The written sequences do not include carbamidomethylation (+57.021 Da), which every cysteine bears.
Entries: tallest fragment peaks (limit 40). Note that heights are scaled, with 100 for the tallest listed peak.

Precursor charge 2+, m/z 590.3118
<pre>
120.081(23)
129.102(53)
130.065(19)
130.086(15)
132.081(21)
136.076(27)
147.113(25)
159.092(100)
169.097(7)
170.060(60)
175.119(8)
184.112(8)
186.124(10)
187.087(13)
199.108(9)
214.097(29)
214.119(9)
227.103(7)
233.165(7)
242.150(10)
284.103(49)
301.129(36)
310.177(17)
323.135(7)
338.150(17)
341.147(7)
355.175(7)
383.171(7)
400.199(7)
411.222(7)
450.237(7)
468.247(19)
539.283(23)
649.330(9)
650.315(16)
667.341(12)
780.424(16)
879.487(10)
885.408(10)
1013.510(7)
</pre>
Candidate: WNVIQAGTYK [firm]
Mods: none; Formula: C55H82N14O15; Calculated monoisotopic mass: 1178.6084 Da; Explained intensity: 64%; Cleavages seen: 8 of 9; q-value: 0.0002; From protein: Signal peptide peptidase SppA (sppA, Q73QY7); Taxon: Treponema denticola
Annotation:
<pre>
120.081(23) <?>
129.102(53) <y_1-H2O>
130.065(19) <?>
130.086(15) <y_1-NH3>
132.081(21) <?>
136.076(27) <immonium Y>
147.113(25) <y_1>
159.092(100) <immonium W>
169.097(7) <?>
170.060(60) <?>
175.119(8) <?>
184.112(8) <?>
186.124(10) <internal NV-CO>
187.087(13) <?>
199.108(9) <?>
214.097(29) <?>
214.119(9) <internal NV>
227.103(7) <?>
233.165(7) <?>
242.150(10) <internal IQ>
284.103(49) <b_2-NH3>
301.129(36) <b_2>
310.177(17) <y_2>
323.135(7) <?>
338.150(17) <?>
341.147(7) <?>
355.175(7) <?>
383.171(7) <b_3-NH3>
400.199(7) <b_3>
411.222(7) <y_3>
450.237(7) <y_4-H2O>
468.247(19) <y_4>
539.283(23) <y_5>
649.330(9) <y_6-H2O>
650.315(16) <y_6-NH3>
667.341(12) <y_6>
780.424(16) <y_7>
879.487(10) <y_8>
885.408(10) <?>
1013.510(7) <?>
</pre>

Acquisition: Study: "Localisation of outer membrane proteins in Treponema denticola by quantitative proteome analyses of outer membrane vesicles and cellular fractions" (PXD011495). The sample material stems from Treponema denticola ATCC 35405. The proteins underwent trypsin digestion. MS used: Q Exactive.